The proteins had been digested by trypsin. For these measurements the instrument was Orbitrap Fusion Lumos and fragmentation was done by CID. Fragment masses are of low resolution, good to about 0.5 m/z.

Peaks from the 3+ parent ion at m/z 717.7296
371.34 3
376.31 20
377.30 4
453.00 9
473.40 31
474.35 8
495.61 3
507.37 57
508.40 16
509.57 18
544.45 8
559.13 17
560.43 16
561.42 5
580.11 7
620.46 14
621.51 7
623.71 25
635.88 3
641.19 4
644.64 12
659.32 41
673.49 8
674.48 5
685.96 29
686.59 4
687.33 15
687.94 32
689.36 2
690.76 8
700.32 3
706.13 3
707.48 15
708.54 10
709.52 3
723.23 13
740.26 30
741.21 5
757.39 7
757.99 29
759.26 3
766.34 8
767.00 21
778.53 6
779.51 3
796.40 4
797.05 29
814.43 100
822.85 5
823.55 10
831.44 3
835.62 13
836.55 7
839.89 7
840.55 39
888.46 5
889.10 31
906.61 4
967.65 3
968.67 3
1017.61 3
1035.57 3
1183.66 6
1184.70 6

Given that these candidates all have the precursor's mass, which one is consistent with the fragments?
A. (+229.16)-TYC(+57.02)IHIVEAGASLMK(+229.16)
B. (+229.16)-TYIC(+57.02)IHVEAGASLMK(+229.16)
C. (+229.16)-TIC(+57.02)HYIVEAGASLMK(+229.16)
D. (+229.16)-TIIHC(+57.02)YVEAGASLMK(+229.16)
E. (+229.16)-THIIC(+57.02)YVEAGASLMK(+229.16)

(+229.16)-TIC(+57.02)HYIVEAGASLMK(+229.16) (C). A count of matched b and y ions gives 20 for A, 20 for B, 22 for C, 18 for D and 18 for E.

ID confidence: firm
What each peak is: 371.34 = b_4^2; 376.31 = y_1; 377.30 = y_1 isotope; 453.00 = b_5^2; 507.37 = y_2; 508.40 = y_2 isotope; 509.57 = b_6^2 or y_8-H2O^2; 559.13 = b_7^2 or y_9-H2O^2; 620.46 = y_3; 621.51 = y_3 isotope; 623.71 = b_8^2; 659.32 = b_9^2; 687.33 = b_10^2; 706.13 = y_11^2; 707.48 = y_4; 723.23 = b_11^2; 757.39 = b_12-H2O^2; 778.53 = y_5; 779.51 = y_5 isotope; 835.62 = y_6; 836.55 = y_6 isotope; 906.61 = y_7; 1017.61 = b_6; 1035.57 = y_8